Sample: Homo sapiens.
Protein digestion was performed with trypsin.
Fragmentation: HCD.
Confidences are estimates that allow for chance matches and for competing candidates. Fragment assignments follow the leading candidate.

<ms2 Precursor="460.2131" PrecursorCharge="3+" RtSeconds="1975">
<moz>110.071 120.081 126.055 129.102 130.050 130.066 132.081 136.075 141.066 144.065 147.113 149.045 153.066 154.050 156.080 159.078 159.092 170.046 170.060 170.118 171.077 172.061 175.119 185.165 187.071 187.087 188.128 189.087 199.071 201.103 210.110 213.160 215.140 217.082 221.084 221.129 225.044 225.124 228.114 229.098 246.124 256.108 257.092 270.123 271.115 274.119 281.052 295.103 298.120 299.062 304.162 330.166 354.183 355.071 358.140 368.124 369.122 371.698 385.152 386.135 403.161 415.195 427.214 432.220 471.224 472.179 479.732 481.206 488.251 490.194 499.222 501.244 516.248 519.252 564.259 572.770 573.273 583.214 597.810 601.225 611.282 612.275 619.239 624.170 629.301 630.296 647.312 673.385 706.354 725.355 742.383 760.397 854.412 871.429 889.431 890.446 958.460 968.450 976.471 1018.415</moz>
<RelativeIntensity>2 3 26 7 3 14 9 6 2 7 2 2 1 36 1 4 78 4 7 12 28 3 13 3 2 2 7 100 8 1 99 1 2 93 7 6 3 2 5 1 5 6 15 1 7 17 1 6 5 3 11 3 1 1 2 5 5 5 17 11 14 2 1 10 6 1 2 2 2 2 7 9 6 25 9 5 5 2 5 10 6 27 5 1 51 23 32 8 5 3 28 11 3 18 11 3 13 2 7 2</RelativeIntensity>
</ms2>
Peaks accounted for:
mz,ion
175.119,y1 +R
304.162,y2 +E
432.220,y3 +Q
519.252,y4 +S
647.312,y5 +Q
760.397,y6 +L
889.431,y7 +E
976.471,y8 +S
217.082,b2 +SE
403.161,b3 +W
490.194,b4 +S
619.239,b5 +E
415.195,y3-NH3
501.244,y4-H2O
629.301,y5-H2O
742.383,y6-H2O
371.698,y6-H2O++
871.429,y7-H2O
958.460,y8-H2O
479.732,y8-H2O++
572.770,y9-H2O++
199.071,b2-H2O
385.152,b3-H2O
472.179,b4-H2O
601.225,b5-H2O
189.087,a2
246.124,internal-WS-CO
256.108,internal-WS-H2O
274.119,internal-WS
330.166,internal-SEL
516.248,internal-WSEL
159.092,imm. W
573.273,y9-H2O++ isotope
Possible identities: {"SEWSELQSQER": "almost certain"}
Modified residues: none
Monoisotopic mass: 1377.6161 Da
Error: +1.0 ppm
Protein's organism: Homo sapiens
Precursor neutral mass: 1377.617 Da
Order not shown by the fragments: S1-E2